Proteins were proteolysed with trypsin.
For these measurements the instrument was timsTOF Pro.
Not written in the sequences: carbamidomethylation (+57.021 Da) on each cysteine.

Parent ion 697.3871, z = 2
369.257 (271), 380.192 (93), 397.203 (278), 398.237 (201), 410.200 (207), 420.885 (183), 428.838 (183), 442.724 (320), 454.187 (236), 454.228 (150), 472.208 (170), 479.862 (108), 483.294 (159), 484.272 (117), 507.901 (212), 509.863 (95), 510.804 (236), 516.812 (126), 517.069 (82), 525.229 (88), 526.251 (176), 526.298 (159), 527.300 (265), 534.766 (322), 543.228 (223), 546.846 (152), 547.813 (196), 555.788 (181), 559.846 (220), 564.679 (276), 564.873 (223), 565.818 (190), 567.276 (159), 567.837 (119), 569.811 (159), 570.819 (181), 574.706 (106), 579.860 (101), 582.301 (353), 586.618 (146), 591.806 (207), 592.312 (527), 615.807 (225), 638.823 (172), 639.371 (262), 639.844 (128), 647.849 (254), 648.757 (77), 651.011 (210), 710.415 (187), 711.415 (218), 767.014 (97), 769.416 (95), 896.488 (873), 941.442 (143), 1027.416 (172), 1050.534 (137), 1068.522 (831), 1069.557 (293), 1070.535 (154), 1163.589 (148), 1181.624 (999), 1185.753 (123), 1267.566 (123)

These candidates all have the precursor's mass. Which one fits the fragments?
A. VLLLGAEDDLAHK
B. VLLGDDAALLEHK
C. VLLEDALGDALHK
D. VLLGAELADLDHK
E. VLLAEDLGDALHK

B, that is, VLLGDDAALLEHK.

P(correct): 0.99
Peak annotations:
LEH internal 380.192
y10-NH3²⁺ 526.251
y4 526.298
y10²⁺ 534.766
y11-H2O²⁺ 582.301
y5 639.371
y12²⁺ 647.849
y6 710.415
y8 896.488
y10-H2O 1050.534
y10 1068.522
y11-H2O 1163.589
y11 1181.624